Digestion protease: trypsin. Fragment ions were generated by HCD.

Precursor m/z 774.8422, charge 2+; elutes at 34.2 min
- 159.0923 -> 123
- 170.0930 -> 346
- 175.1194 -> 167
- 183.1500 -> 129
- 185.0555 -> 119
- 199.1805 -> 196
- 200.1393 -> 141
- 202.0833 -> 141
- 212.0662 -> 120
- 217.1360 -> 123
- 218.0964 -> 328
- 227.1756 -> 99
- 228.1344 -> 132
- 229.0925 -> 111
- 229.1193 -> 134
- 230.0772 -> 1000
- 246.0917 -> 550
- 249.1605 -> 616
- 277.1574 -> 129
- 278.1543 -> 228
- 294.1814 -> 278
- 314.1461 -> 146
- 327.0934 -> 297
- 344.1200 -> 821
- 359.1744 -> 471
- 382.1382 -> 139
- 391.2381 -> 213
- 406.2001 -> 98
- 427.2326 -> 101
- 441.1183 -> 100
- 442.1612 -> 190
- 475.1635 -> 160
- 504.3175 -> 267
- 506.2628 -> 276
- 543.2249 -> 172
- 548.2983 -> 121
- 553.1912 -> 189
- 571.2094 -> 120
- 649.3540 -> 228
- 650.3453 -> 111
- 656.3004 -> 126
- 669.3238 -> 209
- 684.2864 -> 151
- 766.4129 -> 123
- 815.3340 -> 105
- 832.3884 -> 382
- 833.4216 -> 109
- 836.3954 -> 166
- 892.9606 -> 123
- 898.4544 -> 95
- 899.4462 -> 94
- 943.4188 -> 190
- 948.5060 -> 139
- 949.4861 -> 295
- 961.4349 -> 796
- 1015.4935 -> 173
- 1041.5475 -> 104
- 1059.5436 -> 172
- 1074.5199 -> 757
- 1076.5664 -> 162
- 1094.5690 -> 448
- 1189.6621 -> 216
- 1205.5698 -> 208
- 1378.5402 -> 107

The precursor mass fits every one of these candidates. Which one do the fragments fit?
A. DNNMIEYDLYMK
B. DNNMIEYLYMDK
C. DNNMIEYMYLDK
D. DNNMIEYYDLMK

D, peptide DNNMIEYYDLMK. Match counts for b and y ions: 9 for A, 8 for B, 8 for C and 11 for D.

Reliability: 99%
Fragment annotation:
| m/z | ion |
|---|---|
| 230.0772 | b2 |
| 344.1200 | b3 |
| 961.4349 | y7 |
| 1074.5199 | y8 |
| 359.1744 | int(NMI) |
| 832.3884 | y6 |
| 327.0934 | b3-NH3 |
| 506.2628 | y4 |
| 278.1543 | y2 |
| 391.2381 | y3 |
| 669.3238 | y5 |
| 1205.5698 | y9 |
| 442.1612 | int(YYD) |
| 943.4188 | y7-H2O |
| 475.1635 | b4 |
| 202.0833 | a2 |
| 212.0662 | b2-H2O |
| 406.2001 | int(IEY) |